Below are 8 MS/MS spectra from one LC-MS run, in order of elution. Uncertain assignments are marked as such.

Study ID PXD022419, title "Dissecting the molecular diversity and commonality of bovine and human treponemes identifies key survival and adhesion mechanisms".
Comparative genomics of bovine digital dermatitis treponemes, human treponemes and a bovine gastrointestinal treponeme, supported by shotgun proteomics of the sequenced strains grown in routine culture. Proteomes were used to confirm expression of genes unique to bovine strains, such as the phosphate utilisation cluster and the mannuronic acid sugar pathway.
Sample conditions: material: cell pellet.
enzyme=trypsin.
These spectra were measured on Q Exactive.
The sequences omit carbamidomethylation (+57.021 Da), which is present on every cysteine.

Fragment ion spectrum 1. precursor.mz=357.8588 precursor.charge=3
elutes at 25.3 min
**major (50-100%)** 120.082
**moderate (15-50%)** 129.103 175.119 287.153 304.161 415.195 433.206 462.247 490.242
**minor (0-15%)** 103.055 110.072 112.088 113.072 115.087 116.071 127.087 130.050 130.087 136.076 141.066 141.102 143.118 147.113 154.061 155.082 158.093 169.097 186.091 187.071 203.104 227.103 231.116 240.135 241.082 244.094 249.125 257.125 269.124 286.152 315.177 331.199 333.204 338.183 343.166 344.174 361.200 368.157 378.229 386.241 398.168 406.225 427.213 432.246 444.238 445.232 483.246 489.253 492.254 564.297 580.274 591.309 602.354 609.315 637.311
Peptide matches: none found
Seems to contain ions of: FRGEFEER [z=3] - y1 175.119 | y2 304.161 | b3 361.200 | y3 433.206 | b4 490.242 | y4 580.274 | b5 637.311

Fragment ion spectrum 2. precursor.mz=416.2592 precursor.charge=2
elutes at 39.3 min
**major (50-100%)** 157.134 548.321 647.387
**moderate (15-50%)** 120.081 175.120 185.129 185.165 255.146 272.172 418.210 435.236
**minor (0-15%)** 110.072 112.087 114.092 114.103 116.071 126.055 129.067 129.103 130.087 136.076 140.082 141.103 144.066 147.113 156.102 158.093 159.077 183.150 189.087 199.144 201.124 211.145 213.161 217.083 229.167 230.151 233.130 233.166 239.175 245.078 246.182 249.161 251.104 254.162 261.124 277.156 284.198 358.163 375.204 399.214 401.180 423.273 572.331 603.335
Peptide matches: {"AIVIYPR": "85%"}
Ions assigned: R-NH3 immonium 112.087 | Y immonium 136.076 | a2 157.134 | y1-NH3 158.093 | y1 175.120 | b2 185.129 | internal IV-CO 185.165 | internal IV 213.161 | internal YP-CO 233.130 | internal IY-CO 249.161 | y2-H2O 254.162 | y2-NH3 255.146 | internal YP 261.124 | y2 272.172 | internal IY 277.156 | b3 284.198 | y3-NH3 418.210 | y3 435.236 | y4 548.321 | y5 647.387

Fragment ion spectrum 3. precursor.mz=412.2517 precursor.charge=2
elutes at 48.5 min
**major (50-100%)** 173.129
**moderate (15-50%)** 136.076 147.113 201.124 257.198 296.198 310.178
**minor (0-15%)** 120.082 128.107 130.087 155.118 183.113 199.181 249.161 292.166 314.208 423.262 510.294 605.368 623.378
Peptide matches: {"SLLSLYK": "90%"}
Ions assigned: y1-NH3 130.087 | Y immonium 136.076 | y1 147.113 | a2 173.129 | b2-H2O 183.113 | b2 201.124 | y2-H2O 292.166 | b3-H2O 296.198 | y2 310.178 | b3 314.208 | y3 423.262 | y4 510.294 | y5-H2O 605.368 | y5 623.378

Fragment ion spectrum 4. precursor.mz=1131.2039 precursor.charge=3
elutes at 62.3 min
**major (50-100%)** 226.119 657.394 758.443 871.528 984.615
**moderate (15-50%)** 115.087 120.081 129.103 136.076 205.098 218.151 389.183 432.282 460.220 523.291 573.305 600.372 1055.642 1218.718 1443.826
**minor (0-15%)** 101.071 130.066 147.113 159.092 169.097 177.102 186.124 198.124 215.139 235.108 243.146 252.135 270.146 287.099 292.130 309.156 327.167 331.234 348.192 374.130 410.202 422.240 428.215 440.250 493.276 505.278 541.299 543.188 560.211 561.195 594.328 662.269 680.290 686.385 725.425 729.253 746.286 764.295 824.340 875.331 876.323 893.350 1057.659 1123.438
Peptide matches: none found

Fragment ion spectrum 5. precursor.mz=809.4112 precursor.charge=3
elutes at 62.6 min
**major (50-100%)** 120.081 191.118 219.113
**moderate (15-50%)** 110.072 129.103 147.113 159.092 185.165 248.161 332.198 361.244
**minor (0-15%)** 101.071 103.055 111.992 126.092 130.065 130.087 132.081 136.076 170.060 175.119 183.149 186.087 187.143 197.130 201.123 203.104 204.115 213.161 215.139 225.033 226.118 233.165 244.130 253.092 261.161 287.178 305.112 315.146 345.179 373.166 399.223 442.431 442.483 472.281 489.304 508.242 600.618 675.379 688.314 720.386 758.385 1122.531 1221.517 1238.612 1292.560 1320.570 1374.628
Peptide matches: not identified
Seems to contain ions of: AFIVTDKYLHDCGMVWQLTK [z=3] - y1 147.113 | b2 219.113 | y2 248.161 | b3 332.198 | y3 361.244 | y4 489.304 | y5 675.379 | y11 1374.628

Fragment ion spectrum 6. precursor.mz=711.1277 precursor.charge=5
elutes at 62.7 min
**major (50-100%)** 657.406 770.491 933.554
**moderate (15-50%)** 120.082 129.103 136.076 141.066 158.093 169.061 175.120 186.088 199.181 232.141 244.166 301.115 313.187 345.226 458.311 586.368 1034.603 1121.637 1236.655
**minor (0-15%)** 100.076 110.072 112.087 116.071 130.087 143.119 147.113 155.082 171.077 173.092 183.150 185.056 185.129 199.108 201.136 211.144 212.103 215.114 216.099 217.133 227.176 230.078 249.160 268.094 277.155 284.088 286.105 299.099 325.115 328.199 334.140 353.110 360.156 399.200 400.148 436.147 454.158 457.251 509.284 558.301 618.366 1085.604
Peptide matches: unidentified
Seems to contain ions of: ANDSTYIAQLLGR [z=2] - y1 175.120 | b2 186.088 | y2 232.141 | b3 301.115 | y3 345.226 | y4 458.311 | y5 586.368 | y6 657.406 | y7 770.491 | y8 933.554 | y9 1034.603 | y10 1121.637 | y11 1236.655

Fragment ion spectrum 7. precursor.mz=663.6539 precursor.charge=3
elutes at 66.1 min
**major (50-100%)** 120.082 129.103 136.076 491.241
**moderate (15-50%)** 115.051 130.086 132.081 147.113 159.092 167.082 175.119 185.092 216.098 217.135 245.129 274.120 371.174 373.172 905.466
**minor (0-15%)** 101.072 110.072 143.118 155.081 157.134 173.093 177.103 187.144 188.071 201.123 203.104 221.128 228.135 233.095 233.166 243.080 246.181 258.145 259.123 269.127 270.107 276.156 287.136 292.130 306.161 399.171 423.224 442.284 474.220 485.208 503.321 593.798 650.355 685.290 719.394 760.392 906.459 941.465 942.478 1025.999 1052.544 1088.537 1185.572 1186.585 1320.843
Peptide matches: {"EMGVTNATPFYQNLFEK": "90%"}
Ions assigned: Q immonium 101.072 | F immonium 120.082 | y1-H2O 129.103 | y1-NH3 130.086 | Y immonium 136.076 | y1 147.113 | a2 233.095 | b2-H2O 243.080 | y2-H2O 258.145 | y2 276.156 | internal TNA 287.136 | b4-H2O 399.171 | y3 423.224 | y5 650.355 | b7-H2O 685.290 | y6-H2O 760.392 | y7 941.465 | y8 1088.537 | y9 1185.572 | y9 13C 1186.585
Looks chimeric with: SWFWTDSGIVK [z=2] - y2 246.181 | b2 274.120 | y5 503.321 | y7 719.394 | y8 905.466 | y9 1052.544

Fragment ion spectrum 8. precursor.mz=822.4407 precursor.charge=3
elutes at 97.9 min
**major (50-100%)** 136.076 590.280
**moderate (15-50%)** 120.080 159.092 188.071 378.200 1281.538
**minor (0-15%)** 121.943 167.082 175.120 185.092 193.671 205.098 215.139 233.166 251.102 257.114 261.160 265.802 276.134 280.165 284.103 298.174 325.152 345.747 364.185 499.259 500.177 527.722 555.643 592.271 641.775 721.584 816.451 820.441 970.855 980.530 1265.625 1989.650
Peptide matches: {"FLPSIISDLWNISYLIPDSGSK": "60%"}
Ions assigned: F immonium 120.080 | Y immonium 136.076 | W immonium 159.092 | internal PS-H2O 167.082 | internal PS 185.092 | a2 233.166 | internal SY 251.102 | b2 261.160 | internal LPS-H2O 280.165 | internal LPS 298.174 | internal ISY 364.185 | y4 378.200 | y6 590.280 | y8 816.451